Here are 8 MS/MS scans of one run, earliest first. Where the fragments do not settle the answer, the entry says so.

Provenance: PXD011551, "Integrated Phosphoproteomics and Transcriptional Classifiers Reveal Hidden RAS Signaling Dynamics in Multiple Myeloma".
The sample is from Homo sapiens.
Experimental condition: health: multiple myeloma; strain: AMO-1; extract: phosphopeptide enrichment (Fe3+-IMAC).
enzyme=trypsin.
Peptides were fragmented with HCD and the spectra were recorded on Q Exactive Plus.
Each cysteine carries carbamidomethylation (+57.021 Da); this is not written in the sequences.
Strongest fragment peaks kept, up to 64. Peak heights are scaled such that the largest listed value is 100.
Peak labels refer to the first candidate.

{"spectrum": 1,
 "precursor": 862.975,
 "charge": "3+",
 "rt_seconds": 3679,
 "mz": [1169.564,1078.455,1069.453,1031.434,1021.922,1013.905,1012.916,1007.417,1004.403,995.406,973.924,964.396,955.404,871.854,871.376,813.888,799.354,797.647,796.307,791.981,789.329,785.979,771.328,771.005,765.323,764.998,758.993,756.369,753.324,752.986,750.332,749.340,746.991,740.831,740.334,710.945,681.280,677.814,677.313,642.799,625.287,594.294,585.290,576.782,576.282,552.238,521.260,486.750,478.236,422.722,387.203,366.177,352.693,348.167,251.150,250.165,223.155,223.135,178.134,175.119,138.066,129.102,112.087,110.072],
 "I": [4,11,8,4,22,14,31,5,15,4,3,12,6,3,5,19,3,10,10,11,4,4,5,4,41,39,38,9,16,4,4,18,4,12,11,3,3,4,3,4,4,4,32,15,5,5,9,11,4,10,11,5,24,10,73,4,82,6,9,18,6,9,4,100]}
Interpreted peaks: 175.119 -> y1 +R; 223.135 -> y4++ +GGR; 352.693 -> y7++ +GTT; 871.376 -> y8 +S[+79.9663]; 251.150 -> b2 +HL; 366.177 -> b3 +D; 552.238 -> b5 +GE; 681.280 -> b6 +E; 796.307 -> b7 +D; 387.203 -> y8-H3PO4++; 422.722 -> y9-H3PO4++; 486.750 -> y10-H3PO4++; 594.294 -> y12-H3PO4++; 348.167 -> b3-H2O; 223.155 -> a2; 110.072 -> H immonium; 112.087 -> R-NH3 immonium
Best candidate: HLDGEEDGS[+79.9663]S[+79.9663]DQSQAS[+79.9663]GTTGGRR
Assignment confidence: 60%
Lower-ranked matches: HLDGEEDGS[+79.9663]S[+79.9663]DQSQASGTT[+79.9663]GGRR, 5%; HLDGEEDGSS[+79.9663]DQS[+79.9663]QAS[+79.9663]GTTGGRR, 5%; HLDGEEDGS[+79.9663]SDQS[+79.9663]QAS[+79.9663]GTTGGRR, 5%; another sequence or form, 25%
Too few site-determining ions to place the modification firmly.

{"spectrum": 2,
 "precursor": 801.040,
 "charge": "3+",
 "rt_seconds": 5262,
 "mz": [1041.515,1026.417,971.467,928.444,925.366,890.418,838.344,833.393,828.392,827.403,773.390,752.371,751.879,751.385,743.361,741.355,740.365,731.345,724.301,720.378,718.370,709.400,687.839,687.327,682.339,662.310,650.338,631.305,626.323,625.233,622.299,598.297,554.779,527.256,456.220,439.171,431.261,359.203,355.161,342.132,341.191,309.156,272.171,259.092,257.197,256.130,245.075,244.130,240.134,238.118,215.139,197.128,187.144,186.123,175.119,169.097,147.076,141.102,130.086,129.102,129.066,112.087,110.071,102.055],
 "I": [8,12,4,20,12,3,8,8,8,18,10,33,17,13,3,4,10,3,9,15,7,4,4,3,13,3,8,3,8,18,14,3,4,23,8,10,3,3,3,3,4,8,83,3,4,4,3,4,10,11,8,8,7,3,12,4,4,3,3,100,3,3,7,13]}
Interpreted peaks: 175.119 -> y1 +R; 272.171 -> y2 +P; 439.171 -> y3 +S[+79.9663]; 625.233 -> y5 +AD; 724.301 -> y6 +V; 838.344 -> y7 +N; 925.366 -> y8 +S; 1026.417 -> y9 +T; 431.261 -> b4; 718.370 -> b7 +GTE; 833.393 -> b8 +N[+0.9840]; 890.418 -> b9 +G; 631.305 -> b13++; 687.839 -> b14++ +L; 341.191 -> y3-H3PO4; 456.220 -> y4-H3PO4; 527.256 -> y5-H3PO4; 626.323 -> y6-H3PO4; 740.365 -> y7-H3PO4; 827.403 -> y8-H3PO4; 928.444 -> y9-H3PO4; 971.467 -> b10-H2O; 622.299 -> b13-H2O++; 147.076 -> a2; 186.123 -> int. KG; 187.144 -> int. TL-CO; 197.128 -> int. TL-H2O; 215.139 -> int. TL; 245.075 -> int. EN[+0.9840]; 257.197 -> int. KK; 102.055 -> E immonium; 112.087 -> R-NH3 immonium
Best candidate: SSKKGTEN[+0.9840]GVNGTLTSNVADS[+79.9663]PR with an M+1 precursor
Assignment confidence: 90%

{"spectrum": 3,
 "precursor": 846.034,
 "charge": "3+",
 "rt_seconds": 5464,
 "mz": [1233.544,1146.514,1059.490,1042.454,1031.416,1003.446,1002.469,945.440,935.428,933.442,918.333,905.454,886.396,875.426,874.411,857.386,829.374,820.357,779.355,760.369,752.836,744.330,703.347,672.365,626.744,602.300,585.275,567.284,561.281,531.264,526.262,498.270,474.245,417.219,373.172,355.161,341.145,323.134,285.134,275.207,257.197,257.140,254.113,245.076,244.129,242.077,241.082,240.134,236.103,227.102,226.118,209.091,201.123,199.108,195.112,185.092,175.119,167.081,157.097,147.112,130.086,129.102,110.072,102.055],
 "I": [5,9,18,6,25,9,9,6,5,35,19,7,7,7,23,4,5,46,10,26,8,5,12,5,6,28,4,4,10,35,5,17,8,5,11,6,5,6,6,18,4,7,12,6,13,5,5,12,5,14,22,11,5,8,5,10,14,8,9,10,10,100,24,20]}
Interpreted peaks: 175.119 -> y1 +R; 417.219 -> y5; 474.245 -> y6 +G; 531.264 -> y7 +G; 602.300 -> y8 +A; 703.347 -> y9 +T; 760.369 -> y10 +G; 874.411 -> y11 +N; 945.440 -> y12 +A; 1002.469 -> y13 +G; 1059.490 -> y14 +G; 1146.514 -> y15 +S; 1233.544 -> y16 +S; 752.836 -> y19++ +PSS; 918.333 -> b8; 1031.416 -> b9 +L; 585.275 -> y8-NH3; 857.386 -> y11-NH3; 1042.454 -> y14-NH3; 744.330 -> y19-NH3++; 561.281 -> b5-H3PO4; 820.357 -> b8-H3PO4; 933.442 -> b9-H3PO4; 157.097 -> int. PS-CO; 167.081 -> int. PS-H2O; 185.092 -> int. PS; 373.172 -> int. GSDL
Best candidate: TRAYS[+79.9663]GSDLPSSSSGGANGTAGGGGGAR with an M+1 precursor
Assignment confidence: 55%
Lower-ranked matches: TRAYSGS[+79.9663]DLPSSSSGGANGTAGGGGGAR with an M+1 precursor, 25%; T[+79.9663]RAYSGSDLPSSSSGGANGTAGGGGGAR with an M+1 precursor, 15%
Too few site-determining ions to place the modification firmly.

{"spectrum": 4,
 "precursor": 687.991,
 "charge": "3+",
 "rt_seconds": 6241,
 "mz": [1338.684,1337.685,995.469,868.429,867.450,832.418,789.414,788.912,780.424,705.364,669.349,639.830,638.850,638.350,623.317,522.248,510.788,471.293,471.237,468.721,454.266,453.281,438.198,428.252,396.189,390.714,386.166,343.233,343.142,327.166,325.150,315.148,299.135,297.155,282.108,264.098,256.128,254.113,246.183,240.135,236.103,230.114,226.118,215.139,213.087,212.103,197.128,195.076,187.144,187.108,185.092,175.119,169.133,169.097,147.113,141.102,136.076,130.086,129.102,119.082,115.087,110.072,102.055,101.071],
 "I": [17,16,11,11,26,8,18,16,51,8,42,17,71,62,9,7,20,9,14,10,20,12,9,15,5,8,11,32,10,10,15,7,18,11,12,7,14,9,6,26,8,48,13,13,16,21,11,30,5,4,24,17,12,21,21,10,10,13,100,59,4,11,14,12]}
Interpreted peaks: 147.113 -> y1 +K; 246.183 -> y2 +V; 343.233 -> y3 +P; 471.293 -> y4 +Q; 780.424 -> y7 +PPD; 390.714 -> y7++; 867.450 -> y8 +S; 1337.685 -> y13; 669.349 -> y13++; 788.912 -> y16++ +PAA; 832.418 -> y17++ +S; 230.114 -> b2 +TQ; 129.102 -> y1-H2O; 130.086 -> y1-NH3; 453.281 -> y4-H2O; 454.266 -> y4-NH3; 212.103 -> b2-H2O; 213.087 -> b2-NH3; 299.135 -> b3-H3PO4; 386.166 -> b4-H3PO4; 226.118 -> int. APG; 240.135 -> int. PAA; 256.128 -> int. SPA; 297.155 -> int. AAPG; 327.166 -> int. SPAA; 343.142 -> int. PGGM; 438.198 -> int. PPDQ; 471.237 -> int. PGGMK; 101.071 -> Q immonium; 789.414 -> y16++ M+1; 1338.684 -> y13 M+1
Best candidate: TQS[+79.9663]SPAAPGGMKSPPDQPVK with an M+2 precursor
Assignment confidence: 60%
Lower-ranked matches: TQSS[+79.9663]PAAPGGMKSPPDQPVK with an M+2 precursor, 40%
Too few site-determining ions to place the modification firmly.

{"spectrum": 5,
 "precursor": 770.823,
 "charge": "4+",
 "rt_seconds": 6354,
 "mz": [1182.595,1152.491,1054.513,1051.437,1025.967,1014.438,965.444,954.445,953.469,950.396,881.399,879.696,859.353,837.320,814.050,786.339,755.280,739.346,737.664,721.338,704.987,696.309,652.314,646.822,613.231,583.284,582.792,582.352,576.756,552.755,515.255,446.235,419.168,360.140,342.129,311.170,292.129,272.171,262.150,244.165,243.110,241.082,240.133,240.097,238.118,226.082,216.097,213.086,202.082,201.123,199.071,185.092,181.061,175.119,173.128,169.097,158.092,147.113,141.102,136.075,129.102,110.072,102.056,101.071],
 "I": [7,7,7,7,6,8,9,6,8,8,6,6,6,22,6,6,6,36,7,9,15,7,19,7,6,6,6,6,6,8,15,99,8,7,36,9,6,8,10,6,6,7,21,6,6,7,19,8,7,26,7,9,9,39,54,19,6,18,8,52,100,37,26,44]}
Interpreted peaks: 175.119 -> y1 +R; 262.150 -> y2 +S; 446.235 -> y4 +PS; 613.231 -> y5 +S[+79.9663]; 837.320 -> y7 +SH; 419.168 -> y7++; 950.396 -> y8 +I; 1051.437 -> y9 +T; 1152.491 -> y10 +T; 576.756 -> y10++; 786.339 -> y13++ +YQQ; 1014.438 -> y18++; 879.696 -> y23+++; 201.123 -> b2 +LS; 158.092 -> y1-NH3; 515.255 -> y5-H3PO4; 652.314 -> y6-H3PO4; 739.346 -> y7-H3PO4; 953.469 -> y9-H3PO4; 1054.513 -> y10-H3PO4; 1182.595 -> y11-H3PO4; 696.309 -> y12-NH3++; 881.399 -> y16-H3PO4++; 965.444 -> y18-H3PO4++; 311.170 -> b3-H2O; 173.128 -> a2; 141.102 -> int. PA-CO; 169.097 -> int. PA; 185.092 -> int. PS; 202.082 -> int. NS; 216.097 -> int. SQ; 292.129 -> int. YQ; 101.071 -> Q immonium; 110.072 -> H immonium; 136.075 -> Y immonium
Best candidate: LSQNSMHSS[+79.9663]PASSNYQQTTISHS[+79.9663]PSSR with an M+1 precursor
Assignment confidence: 70%
Lower-ranked matches: LSQNSMHS[+79.9663]SPASSNYQQTTISHS[+79.9663]PSSR with an M+1 precursor, 10%; LSQNS[+79.9663]MHSSPASSNYQQTTISHS[+79.9663]PSSR with an M+1 precursor, 10%
Too few site-determining ions to place the modification firmly.

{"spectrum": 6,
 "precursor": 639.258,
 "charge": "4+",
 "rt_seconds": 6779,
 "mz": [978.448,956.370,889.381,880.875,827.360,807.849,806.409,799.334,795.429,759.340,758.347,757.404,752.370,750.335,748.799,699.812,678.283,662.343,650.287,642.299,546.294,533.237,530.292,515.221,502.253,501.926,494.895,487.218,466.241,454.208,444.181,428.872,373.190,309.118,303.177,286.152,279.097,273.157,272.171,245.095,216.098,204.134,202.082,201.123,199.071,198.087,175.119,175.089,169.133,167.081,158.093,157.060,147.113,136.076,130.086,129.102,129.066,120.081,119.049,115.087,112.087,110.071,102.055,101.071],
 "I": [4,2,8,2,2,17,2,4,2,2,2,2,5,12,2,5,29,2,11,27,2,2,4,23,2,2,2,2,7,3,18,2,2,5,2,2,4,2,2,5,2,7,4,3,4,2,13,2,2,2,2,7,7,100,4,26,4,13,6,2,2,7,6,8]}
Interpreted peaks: 175.119 -> y1 +R; 303.177 -> y2 +Q; 466.241 -> y3 +Y; 758.347 -> y5 +YE; 748.799 -> y10++; 444.181 -> b4; 515.221 -> b5 +A; 678.283 -> b6 +Y; 956.370 -> b8 +YD; 158.093 -> y1-NH3; 286.152 -> y2-NH3; 827.360 -> y6-H3PO4; 642.299 -> y9-H3PO4++; 699.812 -> y10-H3PO4++; 750.335 -> y11-H3PO4++; 807.849 -> y12-H3PO4++; 889.381 -> y13-H3PO4++; 650.287 -> a6; 279.097 -> int. YD; 101.071 -> Q immonium; 102.055 -> E immonium; 110.071 -> H immonium; 112.087 -> R-NH3 immonium; 136.076 -> Y immonium
Best candidate: DRGDAYYDTDYRHS[+79.9663]YEYQR with an M+1 precursor
Assignment confidence: 98%

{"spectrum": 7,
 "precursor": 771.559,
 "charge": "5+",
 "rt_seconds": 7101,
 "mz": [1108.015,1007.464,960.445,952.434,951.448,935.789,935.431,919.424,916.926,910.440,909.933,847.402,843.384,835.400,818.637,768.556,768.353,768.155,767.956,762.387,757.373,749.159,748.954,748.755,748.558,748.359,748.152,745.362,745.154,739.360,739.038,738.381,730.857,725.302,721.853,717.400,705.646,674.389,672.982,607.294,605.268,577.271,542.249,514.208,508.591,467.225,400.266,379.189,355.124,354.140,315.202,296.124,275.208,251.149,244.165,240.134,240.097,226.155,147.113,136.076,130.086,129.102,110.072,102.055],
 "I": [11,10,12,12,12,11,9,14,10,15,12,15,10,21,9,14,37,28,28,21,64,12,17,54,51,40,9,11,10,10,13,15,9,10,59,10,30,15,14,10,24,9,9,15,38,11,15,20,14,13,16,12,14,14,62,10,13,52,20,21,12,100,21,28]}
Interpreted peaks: 147.113 -> y1 +K; 244.165 -> y2 +P; 315.202 -> y3 +A; 757.373 -> y7; 379.189 -> y7++; 762.387 -> y13++; 508.591 -> y13+++; 951.448 -> b8; 730.857 -> b12++; 129.102 -> y1-H2O; 130.086 -> y1-NH3; 226.155 -> y2-H2O; 739.360 -> y7-H2O; 240.097 -> b2-NH3; 354.140 -> b3-H2O; 355.124 -> b3-NH3; 467.225 -> b4-H2O; 605.268 -> b5-NH3; 721.853 -> b12-H2O++; 835.400 -> b14-NH3++; 916.926 -> b15-NH3++; 960.445 -> b16-NH3++; 767.956 -> precursor-NH3^5; 251.149 -> int. LH; 542.249 -> int. PRCQ; 102.055 -> E immonium; 110.072 -> H immonium; 136.076 -> Y immonium; 768.155 -> precursor-NH3^5 M+1; 768.353 -> precursor-NH3^5 M+2; 768.556 -> precursor-NH3^5 M+3
Best candidate: QQDLHLESPQRQPEYSPES[+79.9663]PRCQPKPSEEAPK with an M+1 precursor
Assignment confidence: 75%
Lower-ranked matches: QQDLHLESPQRQPEYS[+79.9663]PESPRCQPKPSEEAPK with an M+1 precursor, 10%; another sequence or form, 15%
Too few site-determining ions to place the modification firmly.

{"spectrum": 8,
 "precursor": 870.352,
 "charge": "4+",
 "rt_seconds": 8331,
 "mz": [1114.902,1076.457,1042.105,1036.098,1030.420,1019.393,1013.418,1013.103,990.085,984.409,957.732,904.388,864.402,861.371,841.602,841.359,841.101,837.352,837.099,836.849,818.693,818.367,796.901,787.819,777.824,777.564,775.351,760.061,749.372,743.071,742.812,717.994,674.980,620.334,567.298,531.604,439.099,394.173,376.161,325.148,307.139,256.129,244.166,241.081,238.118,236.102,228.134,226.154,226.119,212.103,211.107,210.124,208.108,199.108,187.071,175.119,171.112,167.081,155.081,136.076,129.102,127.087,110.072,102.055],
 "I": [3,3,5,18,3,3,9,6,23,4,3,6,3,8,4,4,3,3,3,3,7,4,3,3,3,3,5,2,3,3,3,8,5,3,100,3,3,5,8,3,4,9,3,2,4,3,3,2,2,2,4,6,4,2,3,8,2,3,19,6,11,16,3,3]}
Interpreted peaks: 175.119 -> y1 +R; 620.334 -> y6; 749.372 -> y7 +E; 864.402 -> y8 +D; 567.298 -> y10++ +LR; 796.901 -> y14++; 531.604 -> y14+++; 674.980 -> y18+++; 717.994 -> y19+++ +E; 775.351 -> y21+++ +GD; 818.367 -> y22+++ +E; 861.371 -> y23+++ +E; 904.388 -> y24+++ +E; 957.732 -> y25+++ +C; 990.085 -> y26+++ +P; 155.081 -> b2 +GP; 256.129 -> b3 +T; 238.118 -> b3-H2O; 325.148 -> b4-H2O; 127.087 -> a2; 228.134 -> a3; 171.112 -> int. PT-CO; 187.071 -> int. EG; 199.108 -> int. PT; 102.055 -> E immonium
Best candidate: GPTSS[+79.9663]PCEEEGDEGEEDRTSDLRDEASSVTR with an M+1 precursor
Assignment confidence: 70%
Lower-ranked matches: GPTS[+79.9663]SPCEEEGDEGEEDRTSDLRDEASSVTR with an M+1 precursor, 25%
Too few site-determining ions to place the modification firmly.